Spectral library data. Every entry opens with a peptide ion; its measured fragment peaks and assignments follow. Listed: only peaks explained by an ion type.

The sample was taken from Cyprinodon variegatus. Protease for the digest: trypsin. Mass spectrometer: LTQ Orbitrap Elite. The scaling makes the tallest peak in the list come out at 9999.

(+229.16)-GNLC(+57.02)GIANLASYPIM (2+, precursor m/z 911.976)
136.0759 (2434) "imm Y"
183.1491 (7597) "int(PI-CO)"
211.1443 (1968) "int(PI)"
230.1705 (933) "intact tag"
360.1962 (1517) "y3"
401.2336 (1755) "b2"
486.3213 (955) "a3"
514.3187 (1437) "b3"
646.3552 (1246) "a4"
674.3502 (2546) "b4"
731.3706 (9999) "b5"
816.4576 (3315) "a6"
844.4535 (4636) "b6"
915.4919 (2961) "b7"
1029.5369 (5659) "b8"
1213.6497 (1139) "b10"
Confidence: 0.99